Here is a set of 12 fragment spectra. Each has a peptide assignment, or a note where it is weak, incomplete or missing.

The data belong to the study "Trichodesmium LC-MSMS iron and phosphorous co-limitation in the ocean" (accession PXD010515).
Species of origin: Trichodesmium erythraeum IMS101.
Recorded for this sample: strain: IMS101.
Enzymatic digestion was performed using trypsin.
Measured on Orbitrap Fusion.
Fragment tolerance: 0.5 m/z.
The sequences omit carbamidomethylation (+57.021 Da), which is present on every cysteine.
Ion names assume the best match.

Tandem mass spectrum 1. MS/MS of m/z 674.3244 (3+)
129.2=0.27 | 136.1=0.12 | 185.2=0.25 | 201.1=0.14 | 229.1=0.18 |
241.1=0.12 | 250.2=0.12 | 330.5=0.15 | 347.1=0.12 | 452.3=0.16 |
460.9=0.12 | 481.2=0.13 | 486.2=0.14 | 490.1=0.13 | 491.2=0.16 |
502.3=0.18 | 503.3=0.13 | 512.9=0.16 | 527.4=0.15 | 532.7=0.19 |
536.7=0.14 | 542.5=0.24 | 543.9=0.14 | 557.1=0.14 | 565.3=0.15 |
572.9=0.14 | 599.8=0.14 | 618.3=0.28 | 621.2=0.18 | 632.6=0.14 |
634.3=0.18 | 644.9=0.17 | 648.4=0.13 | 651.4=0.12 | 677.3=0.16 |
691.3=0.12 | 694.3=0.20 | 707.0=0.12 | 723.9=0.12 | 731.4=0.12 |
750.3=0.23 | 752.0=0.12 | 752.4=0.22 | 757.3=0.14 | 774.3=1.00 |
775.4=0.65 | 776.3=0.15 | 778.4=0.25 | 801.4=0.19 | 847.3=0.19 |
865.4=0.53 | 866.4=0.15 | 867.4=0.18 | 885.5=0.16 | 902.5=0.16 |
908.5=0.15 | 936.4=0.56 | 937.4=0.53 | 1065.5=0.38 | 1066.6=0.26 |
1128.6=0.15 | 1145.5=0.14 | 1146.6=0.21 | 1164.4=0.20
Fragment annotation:
m/z 774.3: y7
m/z 775.4: y7 iso1
m/z 865.4: y15^2
m/z 694.3: y12^2
m/z 502.3: b4-NH3
m/z 634.3: b5
m/z 902.5: y8
m/z 677.3: y6
m/z 1145.5: y10
m/z 757.3: y7-NH3
m/z 347.1: y3
m/z 136.1: immonium Y
m/z 752.0: y13^2
First choice: KYNIDELNEKPNTDGRD - 99%

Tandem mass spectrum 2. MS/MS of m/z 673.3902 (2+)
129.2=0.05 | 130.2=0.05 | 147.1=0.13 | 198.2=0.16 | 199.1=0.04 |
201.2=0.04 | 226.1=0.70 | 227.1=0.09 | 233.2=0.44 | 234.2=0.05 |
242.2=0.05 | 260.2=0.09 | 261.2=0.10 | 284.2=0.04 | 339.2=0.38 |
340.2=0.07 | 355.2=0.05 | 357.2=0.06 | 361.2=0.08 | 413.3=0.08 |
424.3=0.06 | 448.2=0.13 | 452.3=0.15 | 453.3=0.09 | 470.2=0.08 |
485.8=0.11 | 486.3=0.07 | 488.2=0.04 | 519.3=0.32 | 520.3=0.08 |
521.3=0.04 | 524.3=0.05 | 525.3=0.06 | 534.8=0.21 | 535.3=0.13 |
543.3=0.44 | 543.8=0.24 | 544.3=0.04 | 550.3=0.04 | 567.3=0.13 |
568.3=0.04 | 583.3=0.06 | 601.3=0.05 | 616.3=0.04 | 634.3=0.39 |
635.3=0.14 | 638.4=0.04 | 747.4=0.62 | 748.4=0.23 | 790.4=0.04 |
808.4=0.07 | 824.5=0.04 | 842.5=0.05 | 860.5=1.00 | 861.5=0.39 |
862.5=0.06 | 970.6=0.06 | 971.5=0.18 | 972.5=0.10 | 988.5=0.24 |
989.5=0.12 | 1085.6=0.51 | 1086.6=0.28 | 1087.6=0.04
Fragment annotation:
m/z 860.5: y8
m/z 747.4: y7
m/z 1085.6: y10
m/z 543.3: y10^2
m/z 233.2: a2
m/z 634.3: y6
m/z 861.5: y8 iso1
m/z 519.3: y5
m/z 988.5: y9
m/z 748.4: y7 iso1
m/z 971.5: y9-NH3
m/z 635.3: y6 iso1
m/z 448.2: y4
m/z 147.1: y1
m/z 989.5: y9 iso1
m/z 485.8: y9-H2O^2
m/z 261.2: b2
m/z 972.5: y9-NH3 iso1
m/z 260.2: y2
m/z 361.2: y3
m/z 520.3: y5 iso1
m/z 486.3: b4
m/z 970.6: y9-H2O
m/z 242.2: y2-H2O
m/z 842.5: y8-H2O
m/z 616.3: y6-H2O
First choice: IFPQLIDASTLK - 99%

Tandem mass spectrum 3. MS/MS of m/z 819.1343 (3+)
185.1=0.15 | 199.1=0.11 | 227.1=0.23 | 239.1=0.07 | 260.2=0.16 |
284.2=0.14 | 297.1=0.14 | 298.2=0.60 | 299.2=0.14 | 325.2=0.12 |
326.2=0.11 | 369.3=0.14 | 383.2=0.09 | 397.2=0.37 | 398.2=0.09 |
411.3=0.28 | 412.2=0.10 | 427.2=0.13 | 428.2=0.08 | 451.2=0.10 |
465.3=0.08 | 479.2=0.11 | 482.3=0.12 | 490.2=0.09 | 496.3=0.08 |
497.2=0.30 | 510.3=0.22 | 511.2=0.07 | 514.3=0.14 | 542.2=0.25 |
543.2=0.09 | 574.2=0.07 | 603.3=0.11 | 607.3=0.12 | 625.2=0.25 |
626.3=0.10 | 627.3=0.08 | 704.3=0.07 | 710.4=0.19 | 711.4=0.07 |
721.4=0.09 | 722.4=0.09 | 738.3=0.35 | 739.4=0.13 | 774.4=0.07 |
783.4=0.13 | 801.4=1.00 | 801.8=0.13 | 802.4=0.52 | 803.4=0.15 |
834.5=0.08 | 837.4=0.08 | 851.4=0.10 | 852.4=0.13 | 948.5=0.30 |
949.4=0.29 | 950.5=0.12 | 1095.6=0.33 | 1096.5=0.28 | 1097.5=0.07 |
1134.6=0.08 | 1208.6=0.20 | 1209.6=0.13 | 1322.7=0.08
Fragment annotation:
m/z 801.4: y7
m/z 298.2: b3
m/z 1095.6: y9
m/z 948.5: y8
m/z 411.3: b4
m/z 1096.5: y9 iso1
m/z 227.1: b2
m/z 510.3: b5
m/z 1208.6: y10
m/z 260.2: y2
m/z 1209.6: y10 iso1
m/z 783.4: y7-H2O or y13^2
m/z 607.3: b6
m/z 482.3: a5
m/z 199.1: a2
m/z 603.3: y5
m/z 412.2: b4 iso1
m/z 721.4: b8
m/z 383.2: a4
m/z 490.2: y4
m/z 1134.6: b12
m/z 834.5: b9
m/z 511.2: b5 iso1
m/z 704.3: y6
First choice: ILALVPGGIGDQILFFPTLDDLK - 99%

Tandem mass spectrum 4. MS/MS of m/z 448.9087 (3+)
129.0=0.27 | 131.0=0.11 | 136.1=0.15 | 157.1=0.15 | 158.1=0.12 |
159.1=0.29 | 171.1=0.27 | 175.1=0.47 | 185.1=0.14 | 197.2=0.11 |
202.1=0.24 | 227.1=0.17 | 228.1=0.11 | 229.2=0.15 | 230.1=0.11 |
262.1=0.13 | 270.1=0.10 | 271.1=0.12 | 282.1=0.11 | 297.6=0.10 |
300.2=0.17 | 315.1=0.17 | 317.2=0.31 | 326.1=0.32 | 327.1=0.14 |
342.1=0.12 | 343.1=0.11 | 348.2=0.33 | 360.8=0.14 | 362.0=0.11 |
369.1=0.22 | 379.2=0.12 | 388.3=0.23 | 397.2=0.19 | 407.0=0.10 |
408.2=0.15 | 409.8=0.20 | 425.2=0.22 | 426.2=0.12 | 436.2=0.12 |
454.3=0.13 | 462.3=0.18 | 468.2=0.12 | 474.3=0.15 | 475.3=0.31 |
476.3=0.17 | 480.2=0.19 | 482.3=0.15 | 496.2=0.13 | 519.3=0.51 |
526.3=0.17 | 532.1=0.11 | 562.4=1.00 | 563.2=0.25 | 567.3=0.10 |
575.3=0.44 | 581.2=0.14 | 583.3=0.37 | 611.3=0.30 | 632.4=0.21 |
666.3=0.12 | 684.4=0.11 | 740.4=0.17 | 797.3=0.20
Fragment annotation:
m/z 562.4: y6
m/z 175.1: y1
m/z 575.3: y12^2
m/z 326.1: b3
m/z 317.2: y3
m/z 475.3: y5
m/z 563.2: y6 iso1
m/z 388.3: y4
m/z 425.2: b4 or y9^2
m/z 397.2: a4
m/z 300.2: y3-NH3
m/z 496.2: b5
m/z 684.4: b7
m/z 197.2: b2
First choice: VPEVATSVSSAAAR - 99%

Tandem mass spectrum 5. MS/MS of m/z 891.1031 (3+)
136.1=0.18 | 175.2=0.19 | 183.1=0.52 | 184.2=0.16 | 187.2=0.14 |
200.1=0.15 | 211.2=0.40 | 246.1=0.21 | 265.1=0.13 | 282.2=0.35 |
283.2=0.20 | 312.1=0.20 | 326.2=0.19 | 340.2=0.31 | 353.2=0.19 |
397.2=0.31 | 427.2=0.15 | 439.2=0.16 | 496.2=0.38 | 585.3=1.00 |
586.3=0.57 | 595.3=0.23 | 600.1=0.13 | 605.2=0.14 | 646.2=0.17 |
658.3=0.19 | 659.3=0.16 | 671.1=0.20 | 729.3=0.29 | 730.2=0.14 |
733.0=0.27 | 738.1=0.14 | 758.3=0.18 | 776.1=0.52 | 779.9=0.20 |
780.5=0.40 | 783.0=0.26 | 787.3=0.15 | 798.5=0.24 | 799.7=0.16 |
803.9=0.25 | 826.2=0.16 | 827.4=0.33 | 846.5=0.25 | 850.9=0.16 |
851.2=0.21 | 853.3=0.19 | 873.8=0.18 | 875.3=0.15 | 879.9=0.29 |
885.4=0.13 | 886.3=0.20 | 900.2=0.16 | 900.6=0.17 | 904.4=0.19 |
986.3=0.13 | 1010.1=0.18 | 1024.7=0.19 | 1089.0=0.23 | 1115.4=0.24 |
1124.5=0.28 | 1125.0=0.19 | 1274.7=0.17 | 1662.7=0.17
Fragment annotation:
m/z 585.3: y5
m/z 496.2: b5
m/z 397.2: a4
m/z 1124.5: y21^2
m/z 798.5: b15-H2O^2
m/z 1089.0: y20^2
m/z 595.3: b6
m/z 246.1: y2
m/z 312.1: b3
m/z 136.1: immonium Y
m/z 850.9: y16^2
m/z 900.2: y17^2
m/z 986.3: b19^2
m/z 885.4: precursor-H2O^3
First choice: VDPLAVDYVECHGTGTSLGDPLEVK - 90%

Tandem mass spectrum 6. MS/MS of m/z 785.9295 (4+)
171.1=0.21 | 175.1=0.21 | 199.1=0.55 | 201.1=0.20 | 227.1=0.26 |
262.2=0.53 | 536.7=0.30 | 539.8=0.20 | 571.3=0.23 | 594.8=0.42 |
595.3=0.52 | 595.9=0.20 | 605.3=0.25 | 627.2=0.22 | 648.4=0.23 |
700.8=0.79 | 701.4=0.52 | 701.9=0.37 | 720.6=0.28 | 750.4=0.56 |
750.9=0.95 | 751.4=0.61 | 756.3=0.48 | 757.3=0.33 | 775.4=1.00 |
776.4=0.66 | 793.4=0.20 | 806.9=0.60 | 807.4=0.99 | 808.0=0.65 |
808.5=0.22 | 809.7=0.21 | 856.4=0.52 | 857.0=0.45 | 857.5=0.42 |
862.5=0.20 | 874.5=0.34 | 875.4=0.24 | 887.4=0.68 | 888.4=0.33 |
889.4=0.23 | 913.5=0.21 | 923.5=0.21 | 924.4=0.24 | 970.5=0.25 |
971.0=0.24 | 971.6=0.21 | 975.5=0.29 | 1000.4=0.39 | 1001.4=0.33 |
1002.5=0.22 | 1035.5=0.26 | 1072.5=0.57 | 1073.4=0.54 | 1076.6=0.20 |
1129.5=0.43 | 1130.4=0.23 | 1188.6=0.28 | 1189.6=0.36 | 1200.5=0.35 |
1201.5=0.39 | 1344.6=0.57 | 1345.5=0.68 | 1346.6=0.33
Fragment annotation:
m/z 775.4: y7
m/z 807.4: b15^2
m/z 750.9: b14^2
m/z 1072.5: y10
m/z 262.2: y2
m/z 856.4: b16^2
m/z 594.8: b11^2
m/z 1201.5: y11
m/z 874.5: y8
m/z 536.7: y10^2
m/z 975.5: y9
m/z 1188.6: b11
m/z 1035.5: b19^2
m/z 605.3: y5
m/z 970.5: b18^2
m/z 875.4: y8 iso1
m/z 175.1: y1
m/z 913.5: b17^2 or y26-H2O^3
m/z 923.5: b9
m/z 793.4: b8-NH3
First choice: RLDLAAGLLHQPDVLVLDEPTVGLDIDSR - 99%

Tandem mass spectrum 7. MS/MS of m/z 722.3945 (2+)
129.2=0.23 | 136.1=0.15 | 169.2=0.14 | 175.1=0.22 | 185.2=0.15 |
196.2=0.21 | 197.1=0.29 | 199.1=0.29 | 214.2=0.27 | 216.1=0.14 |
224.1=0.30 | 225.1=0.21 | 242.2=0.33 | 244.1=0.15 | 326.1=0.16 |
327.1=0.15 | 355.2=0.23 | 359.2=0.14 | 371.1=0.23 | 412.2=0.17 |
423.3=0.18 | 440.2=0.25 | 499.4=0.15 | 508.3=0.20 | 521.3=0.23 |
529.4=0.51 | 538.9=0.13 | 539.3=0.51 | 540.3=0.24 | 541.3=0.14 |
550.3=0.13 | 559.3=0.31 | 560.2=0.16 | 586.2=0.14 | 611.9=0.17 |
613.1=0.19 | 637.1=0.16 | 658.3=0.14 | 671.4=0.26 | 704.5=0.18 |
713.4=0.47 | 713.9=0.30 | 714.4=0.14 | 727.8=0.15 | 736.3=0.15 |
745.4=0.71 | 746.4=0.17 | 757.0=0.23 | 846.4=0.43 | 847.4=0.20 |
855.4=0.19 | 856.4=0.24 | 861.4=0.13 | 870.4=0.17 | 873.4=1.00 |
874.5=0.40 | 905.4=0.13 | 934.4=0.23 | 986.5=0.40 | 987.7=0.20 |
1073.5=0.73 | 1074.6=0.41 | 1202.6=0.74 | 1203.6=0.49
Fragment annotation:
m/z 873.4: y8
m/z 1202.6: y11
m/z 1073.5: y10
m/z 745.4: y7
m/z 529.4: y5
m/z 1203.6: y11 iso1
m/z 713.4: precursor-H2O^2
m/z 1074.6: y10 iso1
m/z 874.5: y8 iso1
m/z 986.5: y9
m/z 242.2: b2
m/z 224.1: b2-H2O
m/z 214.2: a2
m/z 671.4: a6
m/z 440.2: b4-H2O
m/z 856.4: y8-NH3
m/z 371.1: b3
m/z 175.1: y1
m/z 987.7: y9 iso1
m/z 855.4: y8-H2O
m/z 746.4: y7 iso1
m/z 359.2: y3
m/z 658.3: y6 or y12^2
First choice: QLESIQSEGIALR - 99%

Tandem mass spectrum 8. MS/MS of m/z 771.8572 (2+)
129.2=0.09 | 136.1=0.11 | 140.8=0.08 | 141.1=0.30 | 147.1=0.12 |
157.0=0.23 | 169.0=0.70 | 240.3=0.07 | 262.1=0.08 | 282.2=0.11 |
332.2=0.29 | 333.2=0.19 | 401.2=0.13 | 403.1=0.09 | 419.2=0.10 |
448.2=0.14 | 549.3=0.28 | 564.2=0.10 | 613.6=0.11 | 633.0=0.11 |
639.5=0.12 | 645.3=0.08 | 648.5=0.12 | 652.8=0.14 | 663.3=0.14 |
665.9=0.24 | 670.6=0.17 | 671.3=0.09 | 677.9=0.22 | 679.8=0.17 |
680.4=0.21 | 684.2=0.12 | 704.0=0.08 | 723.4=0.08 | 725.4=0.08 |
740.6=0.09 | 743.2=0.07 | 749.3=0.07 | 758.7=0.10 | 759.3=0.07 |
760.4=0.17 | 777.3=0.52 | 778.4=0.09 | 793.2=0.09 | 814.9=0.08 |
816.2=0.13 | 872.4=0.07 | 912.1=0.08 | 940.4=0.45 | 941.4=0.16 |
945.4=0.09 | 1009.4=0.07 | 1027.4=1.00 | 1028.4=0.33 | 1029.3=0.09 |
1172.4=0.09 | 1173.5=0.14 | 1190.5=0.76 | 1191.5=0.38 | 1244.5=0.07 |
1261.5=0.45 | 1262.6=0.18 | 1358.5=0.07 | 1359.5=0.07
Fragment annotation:
m/z 1027.4: y9
m/z 1190.5: y10
m/z 777.3: y7
m/z 940.4: y8
m/z 1261.5: y11
m/z 1191.5: y10 iso1
m/z 1028.4: y9 iso1
m/z 549.3: y5
m/z 157.0: a2
m/z 333.2: y3
m/z 1262.6: y11 iso1
m/z 679.8: y12^2
m/z 760.4: y7-NH3
m/z 941.4: y8 iso1
m/z 448.2: y4
m/z 1173.5: y10-NH3
m/z 663.3: y6
m/z 147.1: y1
m/z 136.1: immonium Y
m/z 282.2: b3
m/z 778.4: y7 iso1
m/z 129.2: y1-H2O
m/z 262.1: y2
m/z 645.3: y6-H2O
m/z 759.3: y7-H2O
m/z 1009.4: y9-H2O
m/z 1359.5: y12 iso1
m/z 1358.5: y12
m/z 749.3: b7-NH3
m/z 1244.5: y11-NH3
First choice: ALPAYSYNNTDADK - 99%

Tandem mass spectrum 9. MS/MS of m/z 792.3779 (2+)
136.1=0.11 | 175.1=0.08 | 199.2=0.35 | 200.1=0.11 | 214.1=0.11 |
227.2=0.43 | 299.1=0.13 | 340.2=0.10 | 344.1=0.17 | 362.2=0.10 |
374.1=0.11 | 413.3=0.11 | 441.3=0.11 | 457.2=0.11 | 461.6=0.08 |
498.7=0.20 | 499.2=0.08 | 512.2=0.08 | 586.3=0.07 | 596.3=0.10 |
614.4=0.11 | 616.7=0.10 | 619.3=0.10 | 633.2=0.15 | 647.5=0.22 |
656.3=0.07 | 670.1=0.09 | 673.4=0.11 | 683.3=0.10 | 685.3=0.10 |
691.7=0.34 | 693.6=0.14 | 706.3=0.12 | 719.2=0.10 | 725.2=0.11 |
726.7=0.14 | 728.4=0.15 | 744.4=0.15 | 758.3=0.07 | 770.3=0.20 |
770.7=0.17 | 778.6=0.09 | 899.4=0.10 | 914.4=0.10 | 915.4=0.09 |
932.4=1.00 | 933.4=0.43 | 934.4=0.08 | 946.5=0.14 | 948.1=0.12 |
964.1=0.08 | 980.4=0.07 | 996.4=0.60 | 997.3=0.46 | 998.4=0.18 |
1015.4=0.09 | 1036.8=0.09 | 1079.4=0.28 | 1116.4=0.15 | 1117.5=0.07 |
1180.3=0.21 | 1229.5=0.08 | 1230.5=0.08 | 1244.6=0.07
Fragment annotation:
m/z 996.4: y8
m/z 997.3: y8 iso1
m/z 227.2: b2
m/z 199.2: a2
m/z 770.3: y6
m/z 498.7: y8^2
m/z 441.3: b4
m/z 413.3: a4
m/z 899.4: y7
m/z 340.2: b3
m/z 685.3: b6
m/z 175.1: y1
m/z 1244.6: y10
First choice: LILTM(ox)PETMSM(ox)ER - 50% / LILTM(ox)PETM(ox)SMER - 50%

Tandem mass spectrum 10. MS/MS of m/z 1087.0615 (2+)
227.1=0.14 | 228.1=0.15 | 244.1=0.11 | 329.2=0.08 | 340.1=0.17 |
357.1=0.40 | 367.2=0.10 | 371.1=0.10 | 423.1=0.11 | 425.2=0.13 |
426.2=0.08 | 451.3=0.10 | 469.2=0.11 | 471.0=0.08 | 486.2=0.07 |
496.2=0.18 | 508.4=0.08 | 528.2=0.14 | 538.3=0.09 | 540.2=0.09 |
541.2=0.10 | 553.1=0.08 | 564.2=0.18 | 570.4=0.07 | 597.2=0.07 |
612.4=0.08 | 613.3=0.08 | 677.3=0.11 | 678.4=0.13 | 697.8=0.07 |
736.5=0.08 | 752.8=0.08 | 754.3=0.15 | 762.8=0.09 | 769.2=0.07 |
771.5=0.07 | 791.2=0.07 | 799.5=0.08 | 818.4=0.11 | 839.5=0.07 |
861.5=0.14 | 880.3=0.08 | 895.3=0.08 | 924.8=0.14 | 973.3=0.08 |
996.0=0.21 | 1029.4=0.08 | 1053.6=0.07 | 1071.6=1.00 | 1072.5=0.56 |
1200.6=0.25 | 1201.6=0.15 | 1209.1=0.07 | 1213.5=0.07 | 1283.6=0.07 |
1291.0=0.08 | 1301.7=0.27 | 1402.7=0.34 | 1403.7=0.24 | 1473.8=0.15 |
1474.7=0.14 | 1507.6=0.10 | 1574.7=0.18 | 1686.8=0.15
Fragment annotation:
m/z 1071.6: y10
m/z 1072.5: y10 iso1
m/z 357.1: b3
m/z 1402.7: y13
m/z 1301.7: y12
m/z 1200.6: y11
m/z 1403.7: y13 iso1
m/z 1574.7: y15
m/z 564.2: y5
m/z 340.1: b3-NH3
m/z 1201.6: y11 iso1
m/z 228.1: b2
m/z 1686.8: y16-NH3
m/z 1473.8: y14
m/z 754.3: b7-NH3
m/z 1474.7: y14 iso1
m/z 861.5: y8
m/z 677.3: y6
m/z 329.2: a3
m/z 1283.6: y12-H2O
m/z 1053.6: y10-H2O
m/z 771.5: b7
First choice: LNEIETATTEPIAIIGTACR - 99%

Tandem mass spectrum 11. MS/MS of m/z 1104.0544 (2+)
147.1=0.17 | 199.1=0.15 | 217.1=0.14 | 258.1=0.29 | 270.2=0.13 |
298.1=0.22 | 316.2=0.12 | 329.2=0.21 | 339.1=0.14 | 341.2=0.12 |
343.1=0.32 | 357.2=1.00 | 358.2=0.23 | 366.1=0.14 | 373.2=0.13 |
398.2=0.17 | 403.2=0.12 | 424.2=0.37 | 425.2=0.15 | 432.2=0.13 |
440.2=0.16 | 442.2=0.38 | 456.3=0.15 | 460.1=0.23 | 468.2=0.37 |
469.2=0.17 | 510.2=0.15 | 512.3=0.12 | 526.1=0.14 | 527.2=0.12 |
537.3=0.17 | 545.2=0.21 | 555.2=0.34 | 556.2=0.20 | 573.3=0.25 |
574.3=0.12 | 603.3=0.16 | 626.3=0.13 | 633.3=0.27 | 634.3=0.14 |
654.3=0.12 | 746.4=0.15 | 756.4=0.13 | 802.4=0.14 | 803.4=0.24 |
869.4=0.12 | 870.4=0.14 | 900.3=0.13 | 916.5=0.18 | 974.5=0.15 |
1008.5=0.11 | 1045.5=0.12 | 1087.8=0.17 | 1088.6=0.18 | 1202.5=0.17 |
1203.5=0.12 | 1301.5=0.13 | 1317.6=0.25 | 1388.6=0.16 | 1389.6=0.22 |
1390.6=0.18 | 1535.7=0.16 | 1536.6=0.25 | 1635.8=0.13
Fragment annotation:
m/z 357.2: y3
m/z 442.2: b5-H2O
m/z 468.2: y4-H2O
m/z 555.2: b6-H2O
m/z 633.3: y5
m/z 573.3: b6
m/z 1317.6: y12
m/z 803.4: y7
m/z 460.1: b5
m/z 358.2: y3 iso1
m/z 298.1: b3-H2O
m/z 545.2: a6
m/z 1088.6: y10
m/z 1202.5: y11
m/z 147.1: y1
m/z 1388.6: y13
m/z 1535.7: y14
m/z 974.5: y9
m/z 746.4: y6
m/z 199.1: b2-H2O
m/z 217.1: b2
m/z 634.3: y5 iso1
m/z 432.2: a5
m/z 900.3: y8-NH3
m/z 654.3: b7-H2O
m/z 574.3: b6 iso1
m/z 316.2: b3
m/z 1203.5: y11 iso1
m/z 403.2: b4
First choice: DTVSGIVFADNNGNGLFEPLK - 99%

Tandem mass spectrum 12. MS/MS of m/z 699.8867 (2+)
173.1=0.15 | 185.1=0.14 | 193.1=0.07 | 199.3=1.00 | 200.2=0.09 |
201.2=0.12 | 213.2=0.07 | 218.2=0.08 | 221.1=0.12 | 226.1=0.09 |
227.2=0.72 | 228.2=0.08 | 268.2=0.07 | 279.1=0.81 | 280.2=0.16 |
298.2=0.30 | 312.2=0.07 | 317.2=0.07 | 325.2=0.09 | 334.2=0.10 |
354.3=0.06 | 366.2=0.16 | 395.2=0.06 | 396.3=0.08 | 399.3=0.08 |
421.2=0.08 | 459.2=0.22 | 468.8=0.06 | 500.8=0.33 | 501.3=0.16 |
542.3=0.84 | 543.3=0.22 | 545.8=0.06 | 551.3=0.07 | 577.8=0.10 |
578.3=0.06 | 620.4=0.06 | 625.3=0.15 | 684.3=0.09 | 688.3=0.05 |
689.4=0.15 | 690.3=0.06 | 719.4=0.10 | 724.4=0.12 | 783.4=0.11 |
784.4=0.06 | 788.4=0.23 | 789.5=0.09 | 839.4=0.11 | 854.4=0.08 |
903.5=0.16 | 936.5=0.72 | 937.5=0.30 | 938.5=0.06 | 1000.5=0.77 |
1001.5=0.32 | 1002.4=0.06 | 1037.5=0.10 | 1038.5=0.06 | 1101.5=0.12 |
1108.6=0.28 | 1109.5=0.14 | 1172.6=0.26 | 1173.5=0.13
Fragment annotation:
m/z 199.3: a2
m/z 542.3: y5
m/z 1000.5: y9
m/z 227.2: b2
m/z 936.5: b9-H2O
m/z 500.8: y9^2
m/z 1001.5: y9 iso1
m/z 298.2: b3
m/z 937.5: b9-H2O iso1
m/z 1172.6: y11
m/z 788.4: y7
m/z 543.3: y5 iso1
m/z 903.5: y8
m/z 689.4: y6
m/z 1173.5: y11 iso1
m/z 1101.5: y10
m/z 201.2: y2-NH3
m/z 839.4: b8-H2O
m/z 789.5: y7 iso1
m/z 218.2: y2
m/z 399.3: b4
m/z 551.3: y10^2
m/z 317.2: y3
m/z 690.3: y6 iso1
First choice: LIATPDVM(ox)PQVAK - 99%